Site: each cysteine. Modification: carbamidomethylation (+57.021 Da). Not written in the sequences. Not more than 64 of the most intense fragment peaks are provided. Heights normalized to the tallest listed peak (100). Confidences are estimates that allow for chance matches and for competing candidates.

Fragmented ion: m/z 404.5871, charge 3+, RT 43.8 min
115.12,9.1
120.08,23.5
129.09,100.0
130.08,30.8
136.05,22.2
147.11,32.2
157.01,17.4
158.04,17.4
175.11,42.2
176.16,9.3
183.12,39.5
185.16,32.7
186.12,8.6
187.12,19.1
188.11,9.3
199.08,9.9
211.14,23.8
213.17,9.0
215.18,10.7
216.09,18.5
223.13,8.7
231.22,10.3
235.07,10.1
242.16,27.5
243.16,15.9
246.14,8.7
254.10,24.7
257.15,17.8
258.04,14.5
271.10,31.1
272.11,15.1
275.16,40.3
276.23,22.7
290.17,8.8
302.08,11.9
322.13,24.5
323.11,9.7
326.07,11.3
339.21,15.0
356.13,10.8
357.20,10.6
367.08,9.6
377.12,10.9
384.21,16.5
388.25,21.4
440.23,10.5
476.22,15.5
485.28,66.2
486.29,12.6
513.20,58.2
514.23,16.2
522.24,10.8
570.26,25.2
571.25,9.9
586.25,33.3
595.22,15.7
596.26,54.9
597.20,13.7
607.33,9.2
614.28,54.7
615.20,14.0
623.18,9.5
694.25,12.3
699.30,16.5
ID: NRLETLPLKK, 99%
Modified residues: none; Chemical formula: C54H98N16O15; Intensity explained: 39%; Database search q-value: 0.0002; Organism: Escherichia coli; Precursor neutral mass: 1210.739 Da; Residues whose order the peaks leave open: N1-R2
Assignments: 147.11 -> y1; 275.16 -> y2; 388.25 -> y3; 485.28 -> y4; 271.10 -> b2; 136.05 -> b2^2; 384.21 -> b3; 513.20 -> b4; 614.28 -> b5; 129.09 -> y1-H2O; 254.10 -> b2-NH3; 257.15 -> y2-H2O or b4^2; 486.29 -> y4 iso1; 514.23 -> b4 iso1; 615.20 -> b5 iso1

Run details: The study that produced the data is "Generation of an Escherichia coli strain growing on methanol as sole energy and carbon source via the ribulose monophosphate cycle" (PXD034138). The biological source of the sample is Escherichia coli. Sample details: material: cells. The sample was digested using trypsin. Spectra from Orbitrap Fusion Lumos. MS2 resolution: low (0.5 m/z tolerance).